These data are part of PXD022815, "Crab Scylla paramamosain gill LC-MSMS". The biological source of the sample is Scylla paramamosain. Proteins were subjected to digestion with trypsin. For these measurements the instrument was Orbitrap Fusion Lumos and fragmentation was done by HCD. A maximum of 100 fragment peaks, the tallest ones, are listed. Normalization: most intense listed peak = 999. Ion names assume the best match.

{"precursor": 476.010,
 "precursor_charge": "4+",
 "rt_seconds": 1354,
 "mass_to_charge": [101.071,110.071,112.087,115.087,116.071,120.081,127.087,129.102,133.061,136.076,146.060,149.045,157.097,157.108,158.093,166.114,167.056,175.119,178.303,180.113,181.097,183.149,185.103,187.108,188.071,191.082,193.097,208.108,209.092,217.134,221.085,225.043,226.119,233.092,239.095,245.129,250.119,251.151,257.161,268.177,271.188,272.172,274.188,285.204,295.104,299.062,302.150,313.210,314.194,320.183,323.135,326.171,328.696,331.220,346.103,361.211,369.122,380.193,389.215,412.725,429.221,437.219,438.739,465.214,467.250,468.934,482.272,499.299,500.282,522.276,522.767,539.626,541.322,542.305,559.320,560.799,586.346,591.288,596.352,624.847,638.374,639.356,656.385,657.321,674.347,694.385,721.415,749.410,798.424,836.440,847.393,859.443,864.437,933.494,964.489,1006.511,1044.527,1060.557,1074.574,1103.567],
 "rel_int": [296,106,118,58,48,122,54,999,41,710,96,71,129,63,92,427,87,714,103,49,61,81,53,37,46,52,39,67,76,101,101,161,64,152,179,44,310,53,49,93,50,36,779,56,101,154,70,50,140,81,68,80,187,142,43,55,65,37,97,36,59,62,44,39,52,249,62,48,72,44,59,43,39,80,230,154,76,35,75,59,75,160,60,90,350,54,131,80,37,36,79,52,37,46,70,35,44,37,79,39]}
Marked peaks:
  101.071 imm. Q
  112.087 imm. R-NH3
  120.081 imm. F
  129.102 a(2)
  136.076 imm. Y
  157.097 b(2)
  157.108 y(1)-H2O
  158.093 y(1)-NH3
  166.114 y(2)^2+
  175.119 y(1)
  217.134 int. PF-CO
  226.119 int. QP
  245.129 int. PF
  257.161 a(3)
  285.204 int. KR
  302.150 int. PFG
  313.210 y(2)-H2O
  314.194 y(2)-NH3
  320.183 y(5)-NH3^2+
  326.171 int. PLD
  328.696 y(5)^2+
  331.220 y(2)
  429.221 y(3)-NH3
  438.739 y(7)^2+
  465.214 int. PFGY
  468.934 y(11)^3+
  482.272 int. PLDR
  539.626 y(13)^3+
  541.322 y(4)-H2O
  542.305 y(4)-NH3
  560.799 y(9)^2+
  638.374 y(5)-H2O
  639.356 y(5)-NH3
  656.385 y(5)
  694.385 y(11)-NH3^2+
  859.443 y(7)-NH3
  1006.511 y(8)-NH3
  1103.567 y(9)-NH3
Best hit: GVQPDKRPFGYPLDRR 99%
Molecular formula: C85H133N27O23
Precursor neutral mass: 1900.011 Da